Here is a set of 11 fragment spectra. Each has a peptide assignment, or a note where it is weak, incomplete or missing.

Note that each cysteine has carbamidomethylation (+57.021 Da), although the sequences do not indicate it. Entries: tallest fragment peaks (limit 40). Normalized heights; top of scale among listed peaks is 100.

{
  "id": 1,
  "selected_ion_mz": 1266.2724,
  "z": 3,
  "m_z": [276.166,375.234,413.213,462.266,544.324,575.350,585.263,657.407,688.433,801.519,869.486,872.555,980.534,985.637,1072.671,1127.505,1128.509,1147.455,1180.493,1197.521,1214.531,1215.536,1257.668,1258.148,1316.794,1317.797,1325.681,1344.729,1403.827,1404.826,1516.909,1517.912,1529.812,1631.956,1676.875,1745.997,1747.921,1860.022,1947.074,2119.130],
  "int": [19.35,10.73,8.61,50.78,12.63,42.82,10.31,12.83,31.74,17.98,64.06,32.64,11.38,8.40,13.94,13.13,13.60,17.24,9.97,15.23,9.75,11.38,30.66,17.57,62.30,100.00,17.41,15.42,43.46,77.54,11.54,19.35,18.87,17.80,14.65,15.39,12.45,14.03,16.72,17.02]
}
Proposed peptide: no reliable match

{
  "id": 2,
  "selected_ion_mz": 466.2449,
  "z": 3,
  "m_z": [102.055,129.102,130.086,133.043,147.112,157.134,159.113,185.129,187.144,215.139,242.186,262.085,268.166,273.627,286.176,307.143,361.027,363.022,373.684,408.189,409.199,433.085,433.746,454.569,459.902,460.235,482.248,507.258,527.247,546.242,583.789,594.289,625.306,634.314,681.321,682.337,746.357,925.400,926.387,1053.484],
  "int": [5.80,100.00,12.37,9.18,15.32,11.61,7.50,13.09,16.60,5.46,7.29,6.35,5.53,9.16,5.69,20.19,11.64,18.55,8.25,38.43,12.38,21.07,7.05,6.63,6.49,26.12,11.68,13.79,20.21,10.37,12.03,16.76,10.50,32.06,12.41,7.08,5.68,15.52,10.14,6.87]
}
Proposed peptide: KTLKDESSVTCK with an M+1 precursor, probability 0.99
Peaks accounted for:
y1 +K: 147.112
y2 +C: 307.143
y3 +T: 408.189
y4 +V: 507.258
y5 +S: 594.289
y6 +S: 681.321
y8 +DE: 925.400
y9 +K: 1053.484
y9++: 527.247
y10++ +L: 583.789
y11++ +T: 634.314
b11++: 625.306
y1-H2O: 129.102
y1-NH3: 130.086
precursor-H2O+++: 459.902
precursor-NH3+++: 460.235
TL-CO internal: 187.144
TL internal: 215.139
LK internal: 242.186
TC internal: 262.085
immonium E: 102.055
immonium C(cam): 133.043
y3 isotope: 409.199

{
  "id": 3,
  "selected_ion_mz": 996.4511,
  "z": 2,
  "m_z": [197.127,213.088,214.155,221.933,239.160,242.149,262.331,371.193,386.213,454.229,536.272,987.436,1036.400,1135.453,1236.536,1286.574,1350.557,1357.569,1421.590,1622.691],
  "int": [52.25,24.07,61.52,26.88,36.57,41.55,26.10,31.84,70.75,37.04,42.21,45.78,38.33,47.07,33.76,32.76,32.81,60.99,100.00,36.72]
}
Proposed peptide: none found

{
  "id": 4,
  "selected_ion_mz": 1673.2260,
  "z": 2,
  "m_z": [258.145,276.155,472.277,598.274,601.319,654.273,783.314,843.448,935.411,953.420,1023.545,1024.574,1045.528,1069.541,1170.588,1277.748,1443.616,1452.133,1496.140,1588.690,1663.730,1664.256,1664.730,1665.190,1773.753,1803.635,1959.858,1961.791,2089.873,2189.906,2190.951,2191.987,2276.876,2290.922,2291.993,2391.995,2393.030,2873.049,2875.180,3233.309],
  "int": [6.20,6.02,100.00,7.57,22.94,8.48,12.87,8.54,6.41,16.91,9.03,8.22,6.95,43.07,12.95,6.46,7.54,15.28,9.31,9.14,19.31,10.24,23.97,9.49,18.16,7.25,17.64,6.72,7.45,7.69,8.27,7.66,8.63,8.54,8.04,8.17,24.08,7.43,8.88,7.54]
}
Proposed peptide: unidentified

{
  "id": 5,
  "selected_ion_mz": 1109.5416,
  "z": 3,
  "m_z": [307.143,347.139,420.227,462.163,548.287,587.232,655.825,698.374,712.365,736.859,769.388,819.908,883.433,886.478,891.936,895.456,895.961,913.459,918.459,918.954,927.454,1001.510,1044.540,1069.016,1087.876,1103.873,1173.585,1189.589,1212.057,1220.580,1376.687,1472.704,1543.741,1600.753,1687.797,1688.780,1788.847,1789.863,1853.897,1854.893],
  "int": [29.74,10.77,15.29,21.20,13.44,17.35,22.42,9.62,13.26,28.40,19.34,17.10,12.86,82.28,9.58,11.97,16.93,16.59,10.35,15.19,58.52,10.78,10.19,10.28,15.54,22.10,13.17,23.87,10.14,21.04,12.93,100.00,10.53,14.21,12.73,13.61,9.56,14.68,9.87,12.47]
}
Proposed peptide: M(+15.99)AQDLKDIIEHLNTSGAPADTSDPLQQICK with an M+1 precursor, probability 0.99
Peaks accounted for:
y2 +CK: 307.143
y3 +I: 420.227
y4 +Q: 548.287
y7 +PLQ: 886.478
y8 +D: 1001.510
y10 +TS: 1189.589
y13 +PAD: 1472.704
y13++: 736.859
y14 +A: 1543.741
y15 +G: 1600.753
y16 +S: 1687.797
y17 +T: 1788.847
b3 +M(+15.99)AQ: 347.139
b4 +D: 462.163
b9: 1044.540
b10 +E: 1173.585
b11++ +H: 655.825
b12++ +L: 712.365
b13++ +N: 769.388
b14++ +T: 819.908
b16++ +SG: 891.936
b17 +A: 1853.897
b17++: 927.454
b20++ +PAD: 1069.016
b23++ +TSD: 1220.580
b8-H2O: 913.459
b16-NH3++: 883.433
b17-H2O++: 918.459
b17-NH3++: 918.954
b23-NH3++: 1212.057
precursor-CH4SO+++: 1087.876
PADTSD internal: 587.232
y16 isotope: 1688.780
y17 isotope: 1789.863
b17 isotope: 1854.893

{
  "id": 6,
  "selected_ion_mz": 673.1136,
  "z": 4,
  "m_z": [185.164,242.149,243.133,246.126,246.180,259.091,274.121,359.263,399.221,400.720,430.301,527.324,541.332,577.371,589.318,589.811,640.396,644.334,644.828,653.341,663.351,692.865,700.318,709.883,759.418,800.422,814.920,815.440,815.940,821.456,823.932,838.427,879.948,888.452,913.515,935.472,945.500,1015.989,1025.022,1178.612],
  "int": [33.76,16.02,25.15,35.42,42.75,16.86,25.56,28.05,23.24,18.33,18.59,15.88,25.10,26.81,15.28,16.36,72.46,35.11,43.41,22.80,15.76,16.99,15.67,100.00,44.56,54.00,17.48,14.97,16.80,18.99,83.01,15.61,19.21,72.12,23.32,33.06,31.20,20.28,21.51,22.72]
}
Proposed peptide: LKGELVCLEEVLQNKDNEFALVK with an M+1 precursor, probability 0.99
Peaks accounted for:
y2 +VK: 246.180
y3 +L: 359.263
y4 +A: 430.301
y5 +F: 577.371
y8 +DNE: 935.472
y10++ +NK: 589.318
y11++ +Q: 653.341
y12++ +L: 709.883
y13++ +V: 759.418
y14++ +E: 823.932
y15++ +E: 888.452
y17++ +CL: 1025.022
b5: 541.332
b6 +V: 640.396
b7 +C: 800.422
b7++: 400.720
b8 +L: 913.515
y11-H2O++: 644.334
y11-NH3++: 644.828
y14-H2O++: 814.920
y14-NH3++: 815.440
y15-NH3++: 879.948
y17-H2O++: 1015.989
LQ internal: 242.149
EL internal: 243.133
CL-CO internal: 246.126
EE internal: 259.091
CL internal: 274.121
GELV internal: 399.221
y10++ isotope: 589.811
y14-NH3++ isotope: 815.940

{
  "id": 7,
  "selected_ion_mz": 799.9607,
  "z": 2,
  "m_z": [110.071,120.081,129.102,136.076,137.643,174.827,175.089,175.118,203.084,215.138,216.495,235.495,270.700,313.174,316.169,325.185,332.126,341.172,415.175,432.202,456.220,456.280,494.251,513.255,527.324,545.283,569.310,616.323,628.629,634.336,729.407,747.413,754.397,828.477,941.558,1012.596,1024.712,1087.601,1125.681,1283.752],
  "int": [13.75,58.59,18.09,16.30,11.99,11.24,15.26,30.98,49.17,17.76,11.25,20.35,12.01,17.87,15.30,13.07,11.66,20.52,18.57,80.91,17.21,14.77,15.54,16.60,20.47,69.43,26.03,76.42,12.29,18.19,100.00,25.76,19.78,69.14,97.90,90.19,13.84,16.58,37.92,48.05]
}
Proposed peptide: MALGTLALVLALPCR, probability 0.99
Peaks accounted for:
y1 +R: 175.118
y3 +PC: 432.202
y4 +L: 545.283
y5 +A: 616.323
y6 +L: 729.407
y7 +V: 828.477
y8 +L: 941.558
y9 +A: 1012.596
y10 +L: 1125.681
y12 +GT: 1283.752
b2 +MA: 203.084
b3 +L: 316.169
y3-NH3: 415.175
b6-H2O: 569.310
a2: 175.089
TL internal: 215.138

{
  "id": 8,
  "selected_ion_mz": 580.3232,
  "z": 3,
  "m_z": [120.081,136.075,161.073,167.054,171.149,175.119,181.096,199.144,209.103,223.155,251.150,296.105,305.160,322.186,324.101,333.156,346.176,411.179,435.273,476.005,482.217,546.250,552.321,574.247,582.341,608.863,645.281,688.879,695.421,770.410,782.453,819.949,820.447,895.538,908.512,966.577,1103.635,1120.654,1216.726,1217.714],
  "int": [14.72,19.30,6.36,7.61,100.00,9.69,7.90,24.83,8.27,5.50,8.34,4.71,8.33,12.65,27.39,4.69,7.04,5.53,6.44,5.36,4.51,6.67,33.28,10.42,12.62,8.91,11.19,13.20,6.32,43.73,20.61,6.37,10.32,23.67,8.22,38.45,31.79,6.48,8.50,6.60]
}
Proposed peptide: VVYCIHALSLFLFR with an M+1 precursor, probability 0.99
Peaks accounted for:
y1 +R: 175.119
y2 +F: 322.186
y3 +L: 435.273
y4 +F: 582.341
y5 +L: 695.421
y6 +S: 782.453
y7 +L: 895.538
y8 +A: 966.577
y9 +H: 1103.635
y9++: 552.321
y10 +I: 1216.726
y10++: 608.863
y11++ +C: 688.879
y12++ +Y: 770.410
y13++ +V: 819.949
b2 +VV: 199.144
y2-NH3: 305.160
a2: 171.149
HA internal: 209.103
IH-CO internal: 223.155
IH internal: 251.150
YC-CO internal: 296.105
YC internal: 324.101
CIH internal: 411.179
CIHA internal: 482.217
YCIH internal: 574.247
immonium F: 120.081
immonium Y: 136.075
y13++ isotope: 820.447
y10 isotope: 1217.714

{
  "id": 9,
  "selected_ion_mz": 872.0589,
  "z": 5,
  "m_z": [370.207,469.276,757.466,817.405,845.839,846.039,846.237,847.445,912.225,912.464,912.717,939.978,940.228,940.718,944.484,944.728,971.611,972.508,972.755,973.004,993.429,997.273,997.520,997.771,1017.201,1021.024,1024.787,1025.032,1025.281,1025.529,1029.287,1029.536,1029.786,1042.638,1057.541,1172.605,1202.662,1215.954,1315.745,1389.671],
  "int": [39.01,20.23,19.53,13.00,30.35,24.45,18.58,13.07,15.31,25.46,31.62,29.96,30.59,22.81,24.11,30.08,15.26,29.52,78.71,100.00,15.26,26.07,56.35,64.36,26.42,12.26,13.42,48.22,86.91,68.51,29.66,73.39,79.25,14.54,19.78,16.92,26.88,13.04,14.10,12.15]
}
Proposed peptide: no confident match

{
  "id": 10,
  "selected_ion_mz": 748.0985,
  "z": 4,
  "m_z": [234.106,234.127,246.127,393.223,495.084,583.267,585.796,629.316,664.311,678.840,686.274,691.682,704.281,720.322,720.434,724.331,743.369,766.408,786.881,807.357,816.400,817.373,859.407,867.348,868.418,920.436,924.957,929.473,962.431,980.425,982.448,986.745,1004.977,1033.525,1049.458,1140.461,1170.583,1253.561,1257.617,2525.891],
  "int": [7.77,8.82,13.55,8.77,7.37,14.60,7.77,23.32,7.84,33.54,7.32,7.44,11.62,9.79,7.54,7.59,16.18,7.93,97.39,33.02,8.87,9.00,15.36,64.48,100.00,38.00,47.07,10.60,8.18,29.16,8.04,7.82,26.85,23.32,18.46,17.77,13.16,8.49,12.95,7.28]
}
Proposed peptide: YPQTFDDICLYSEVSHLLSHCTFR with an M+1 precursor, probability 0.98
Peaks accounted for:
y4: 583.267
y5 +H: 720.322
y6 +S: 807.357
y7 +L: 920.436
y8 +L: 1033.525
y9 +H: 1170.583
y9++: 585.796
y10 +S: 1257.617
y10++: 629.316
y11++ +V: 678.840
y12++ +E: 743.369
y13++ +S: 786.881
y14++ +Y: 868.418
y15++ +L: 924.957
y16++ +C: 1004.977
b7: 867.348
b8 +I: 980.425
b9 +C: 1140.461
b10 +L: 1253.561
y14-H2O++: 859.407
b8-H2O: 962.431
PQTFDD internal: 704.281

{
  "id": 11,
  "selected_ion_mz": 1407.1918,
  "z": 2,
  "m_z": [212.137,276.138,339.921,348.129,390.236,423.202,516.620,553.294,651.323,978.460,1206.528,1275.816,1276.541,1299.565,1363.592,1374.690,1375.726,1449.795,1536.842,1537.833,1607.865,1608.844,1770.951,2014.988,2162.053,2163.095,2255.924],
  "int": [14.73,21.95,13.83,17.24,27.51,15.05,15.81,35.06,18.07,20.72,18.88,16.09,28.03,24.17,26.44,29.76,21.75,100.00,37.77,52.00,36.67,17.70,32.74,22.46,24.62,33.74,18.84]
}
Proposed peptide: not identified

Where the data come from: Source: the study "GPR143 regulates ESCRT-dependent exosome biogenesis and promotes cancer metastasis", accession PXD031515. Species sampled: Homo sapiens. Spectra were acquired on Q Exactive.